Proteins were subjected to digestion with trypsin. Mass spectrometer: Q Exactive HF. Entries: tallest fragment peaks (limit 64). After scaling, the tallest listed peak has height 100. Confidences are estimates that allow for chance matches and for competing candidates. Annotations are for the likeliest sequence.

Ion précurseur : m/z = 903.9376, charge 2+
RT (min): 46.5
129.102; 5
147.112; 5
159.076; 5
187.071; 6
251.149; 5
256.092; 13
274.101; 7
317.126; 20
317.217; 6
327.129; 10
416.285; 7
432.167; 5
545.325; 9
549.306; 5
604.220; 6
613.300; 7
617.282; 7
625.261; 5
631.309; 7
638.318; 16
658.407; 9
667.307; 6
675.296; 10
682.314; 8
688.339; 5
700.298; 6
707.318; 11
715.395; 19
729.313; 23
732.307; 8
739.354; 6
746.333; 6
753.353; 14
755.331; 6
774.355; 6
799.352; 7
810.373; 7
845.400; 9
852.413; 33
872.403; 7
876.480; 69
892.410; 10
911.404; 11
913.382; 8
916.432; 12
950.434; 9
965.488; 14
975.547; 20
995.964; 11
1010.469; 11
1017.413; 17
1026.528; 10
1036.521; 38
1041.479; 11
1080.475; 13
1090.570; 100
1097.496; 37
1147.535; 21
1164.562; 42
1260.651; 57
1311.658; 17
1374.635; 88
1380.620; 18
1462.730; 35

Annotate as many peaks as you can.
1090.57 is y(10) | 876.48 is y(8) | 1462.73 is y(14) | 975.55 is y(9) | 256.09 is b(3)-18 | 327.13 is b(4)-18 | 545.33 is y(5) | 658.41 is y(6) | 913.38 is b(10)-18 | 416.29 is y(4) | 274.10 is b(3) | 604.22 is b(7) | 317.22 is y(3) | 187.07 is b(2) | 159.08 is a(2) | 129.10 is y(1)-18 | 147.11 is y(1) | 432.17 is b(5)

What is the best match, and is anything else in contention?
- DASASDGIDVSMLEVAVK - high

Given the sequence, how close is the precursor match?
From the calculated m/z, 903.9431, an error of -6.1 ppm follows.

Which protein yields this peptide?
Nicotinate-nucleotide pyrophosphorylase [carboxylating] (PPAR00522_LOCUS2048, A0A7S0USH4, Polytomella parva), residues 253 to 270.

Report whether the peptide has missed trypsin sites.
No, none.

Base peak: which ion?
That peak, m/z 1090.570, is y(10): the last 10 residues (DVSMLEVAVK), charge 1+.